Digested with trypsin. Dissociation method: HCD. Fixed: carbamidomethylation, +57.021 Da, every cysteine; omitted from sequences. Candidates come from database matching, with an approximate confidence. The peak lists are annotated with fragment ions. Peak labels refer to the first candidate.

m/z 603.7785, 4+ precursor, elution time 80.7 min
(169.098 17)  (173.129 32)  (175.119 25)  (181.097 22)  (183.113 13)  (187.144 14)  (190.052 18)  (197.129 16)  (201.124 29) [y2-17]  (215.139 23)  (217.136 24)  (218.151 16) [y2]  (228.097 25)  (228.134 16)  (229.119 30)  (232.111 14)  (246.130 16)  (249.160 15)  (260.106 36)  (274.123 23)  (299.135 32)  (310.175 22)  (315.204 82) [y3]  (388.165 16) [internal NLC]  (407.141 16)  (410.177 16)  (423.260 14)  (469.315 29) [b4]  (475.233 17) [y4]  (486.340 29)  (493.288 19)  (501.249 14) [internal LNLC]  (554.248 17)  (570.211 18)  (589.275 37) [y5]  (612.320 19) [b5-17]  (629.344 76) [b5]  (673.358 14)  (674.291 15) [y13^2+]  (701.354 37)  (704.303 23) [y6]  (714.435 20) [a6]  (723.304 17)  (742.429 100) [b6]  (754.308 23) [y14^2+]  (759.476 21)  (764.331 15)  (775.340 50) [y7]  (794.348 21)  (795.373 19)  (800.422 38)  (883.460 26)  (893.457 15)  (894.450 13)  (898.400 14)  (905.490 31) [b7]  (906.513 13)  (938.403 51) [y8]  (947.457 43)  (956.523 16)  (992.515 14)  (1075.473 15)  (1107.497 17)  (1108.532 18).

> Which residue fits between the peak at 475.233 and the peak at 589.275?
Spacing 114.042 -> asparagine (N), residue mass 114.043.

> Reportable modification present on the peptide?
No modifications to list.

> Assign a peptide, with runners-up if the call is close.
KLNLCLYCGTGGHYADNCPAK
Est. probability: 99%
Not ruled out: nothing close